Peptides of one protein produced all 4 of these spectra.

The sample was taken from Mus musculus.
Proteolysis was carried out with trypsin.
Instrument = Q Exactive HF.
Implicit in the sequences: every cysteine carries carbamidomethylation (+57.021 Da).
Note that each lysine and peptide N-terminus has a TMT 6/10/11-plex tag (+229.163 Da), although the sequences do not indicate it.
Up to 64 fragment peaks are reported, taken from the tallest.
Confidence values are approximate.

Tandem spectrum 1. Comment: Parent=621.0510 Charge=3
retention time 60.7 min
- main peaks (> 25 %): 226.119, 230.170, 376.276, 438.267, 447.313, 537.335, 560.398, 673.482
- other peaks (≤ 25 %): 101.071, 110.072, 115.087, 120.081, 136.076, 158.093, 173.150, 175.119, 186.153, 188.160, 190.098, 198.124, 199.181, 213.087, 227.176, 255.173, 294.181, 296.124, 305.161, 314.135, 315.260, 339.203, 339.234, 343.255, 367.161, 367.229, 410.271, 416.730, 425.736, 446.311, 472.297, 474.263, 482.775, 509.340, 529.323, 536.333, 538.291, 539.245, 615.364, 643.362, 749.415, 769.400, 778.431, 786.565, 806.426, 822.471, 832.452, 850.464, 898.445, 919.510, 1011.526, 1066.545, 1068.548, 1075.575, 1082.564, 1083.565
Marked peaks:
376.276: y1
447.313: y2
560.398: y3
673.482: y4
786.565: y5
367.229: b1
438.267: b2
537.335: b3
749.415: b5
850.464: b6
425.736: b6(2+)
474.263: b7(2+)
1075.575: b8
538.291: b8(2+)
832.452: b6-18
416.730: b6-18(2+)
339.234: a1
410.271: a2
509.340: a3
822.471: a6
198.124: int PQ-28
199.181: int IL-28
213.087: int PD
226.119: int PQ
227.176: int IL
296.124: int PDT-18
314.135: int PDT
339.203: int PQI
539.245: int PDTPQ
101.071: immonium Q
110.072: immonium H
230.170: whole tag
Call: HAVPDTPQILLAK - 99%

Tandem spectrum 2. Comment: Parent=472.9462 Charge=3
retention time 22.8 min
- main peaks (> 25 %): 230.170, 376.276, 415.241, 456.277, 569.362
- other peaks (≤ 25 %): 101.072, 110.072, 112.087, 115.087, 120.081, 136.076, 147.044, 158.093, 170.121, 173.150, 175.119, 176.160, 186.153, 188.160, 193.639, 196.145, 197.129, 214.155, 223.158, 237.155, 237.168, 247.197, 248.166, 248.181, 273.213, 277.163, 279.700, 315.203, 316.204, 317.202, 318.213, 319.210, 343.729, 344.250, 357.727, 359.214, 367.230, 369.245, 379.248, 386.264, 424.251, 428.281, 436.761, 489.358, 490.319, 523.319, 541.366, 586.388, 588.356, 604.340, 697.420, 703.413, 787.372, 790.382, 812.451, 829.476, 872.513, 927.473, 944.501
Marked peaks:
376.276: y1
237.168: y2(2+)
588.356: y3
193.639: b1(2+)
237.155: b2(2+)
586.388: b3
357.727: b4(2+)
829.476: b5
415.241: b5(2+)
944.501: b6
456.277: b2-17
569.362: b3-17
697.420: b4-17
812.451: b5-17
927.473: b6-17
101.072: immonium Q
112.087: immonium R-17
230.170: whole tag
Call: RSLQDDPK - 99%

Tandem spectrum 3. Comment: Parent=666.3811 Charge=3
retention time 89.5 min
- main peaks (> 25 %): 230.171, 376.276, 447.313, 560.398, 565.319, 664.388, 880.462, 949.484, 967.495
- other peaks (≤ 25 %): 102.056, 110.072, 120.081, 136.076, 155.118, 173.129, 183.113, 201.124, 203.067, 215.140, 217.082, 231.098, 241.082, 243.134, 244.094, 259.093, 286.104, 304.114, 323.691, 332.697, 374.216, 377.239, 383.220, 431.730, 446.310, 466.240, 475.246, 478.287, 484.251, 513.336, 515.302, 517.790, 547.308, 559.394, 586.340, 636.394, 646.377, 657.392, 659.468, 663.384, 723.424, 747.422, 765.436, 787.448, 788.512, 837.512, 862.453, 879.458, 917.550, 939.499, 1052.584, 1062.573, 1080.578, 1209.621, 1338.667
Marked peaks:
376.276: y1
447.313: y2
560.398: y3
659.468: y4
788.512: y5
917.550: y6
377.239: b1
478.287: b2
565.319: b3
664.388: b4
765.436: b5
880.462: b6
967.495: b7
1080.578: b8
1209.621: b9
1338.667: b10
547.308: b3-18
646.377: b4-18
747.422: b5-18
862.453: b6-18
949.484: b7-18
1062.573: b8-18
636.394: a4
939.499: a7
1052.584: a8
173.129: int VT-28
183.113: int VT-18
201.124: int VT
203.067: int DS
215.140: int LE-28
217.082: int TD
231.098: int EQ(+0.98)-28
241.082: int EQ(+0.98)-18
243.134: int LE
259.093: int EQ(+0.98)
286.104: int TDS-18
304.114: int TDS
102.056: immonium E
120.081: immonium F
230.171: whole tag
Call: FTSVTDSLEQ(+0.98)VLAK - 99%

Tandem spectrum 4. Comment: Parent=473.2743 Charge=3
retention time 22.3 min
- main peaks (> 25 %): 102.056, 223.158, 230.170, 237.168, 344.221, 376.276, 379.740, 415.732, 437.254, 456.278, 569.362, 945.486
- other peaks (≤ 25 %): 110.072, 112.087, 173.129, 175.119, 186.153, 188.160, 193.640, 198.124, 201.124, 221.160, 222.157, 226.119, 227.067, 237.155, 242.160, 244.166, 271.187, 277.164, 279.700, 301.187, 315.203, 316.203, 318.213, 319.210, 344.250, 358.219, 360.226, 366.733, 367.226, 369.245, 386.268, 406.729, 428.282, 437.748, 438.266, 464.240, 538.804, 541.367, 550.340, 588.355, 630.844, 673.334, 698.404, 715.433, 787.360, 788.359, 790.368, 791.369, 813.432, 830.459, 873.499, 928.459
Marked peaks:
376.276: y1
237.168: y2(2+)
588.355: y3
386.268: b1
193.640: b1(2+)
237.155: b2(2+)
715.433: b4
358.219: b4(2+)
830.459: b5
415.732: b5(2+)
945.486: b6
456.278: b2-17
569.362: b3-17
698.404: b4-17
813.432: b5-17
406.729: b5-18(2+)
928.459: b6-17
464.240: b6-18(2+)
173.129: int SL-28
201.124: int SL
102.056: immonium E
112.087: immonium R-17
230.170: whole tag
Call: RSLEDDPK - 99%

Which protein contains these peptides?
Nebulin (Neb, A0A571BF58).